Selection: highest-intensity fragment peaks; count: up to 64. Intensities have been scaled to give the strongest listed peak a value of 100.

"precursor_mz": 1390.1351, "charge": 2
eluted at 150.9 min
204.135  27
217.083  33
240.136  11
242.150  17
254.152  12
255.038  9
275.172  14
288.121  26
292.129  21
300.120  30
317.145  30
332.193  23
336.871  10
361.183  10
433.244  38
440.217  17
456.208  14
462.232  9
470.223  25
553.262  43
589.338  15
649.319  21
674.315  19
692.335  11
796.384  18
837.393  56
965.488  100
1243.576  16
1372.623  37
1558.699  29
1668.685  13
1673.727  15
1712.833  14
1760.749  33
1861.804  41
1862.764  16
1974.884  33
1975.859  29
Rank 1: TDALGAYLLTSDADEYDKPFMTGER
Certainty: very likely, 90%
Mods: none | Molecular formula: C121H183N29O44S | Calculated monoisotopic mass: 2778.2694 Da | Cleavages seen: 14 of 24
Peaks accounted for:
965.488 y8
837.393 y7
1861.804 y16
1372.623 y11
1974.884 y17
1760.749 y15
217.083 b2
1558.699 y13
288.121 b3
292.129 int(GAY)
674.315 b7-H2O
440.217 b5-H2O
242.150 int(ALG)
1243.576 y10
1673.727 y14
692.335 b7
361.183 y3
462.232 y4

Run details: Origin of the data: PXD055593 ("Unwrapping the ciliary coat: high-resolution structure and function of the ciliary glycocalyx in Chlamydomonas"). Source organism: Chlamydomonas reinhardtii. Recorded for this sample: strain: M32; genotype: wild type; material: isolated cilia. The peptides come from proteins digested with trypsin. Instrument: Q Exactive HF (fragmentation by HCD).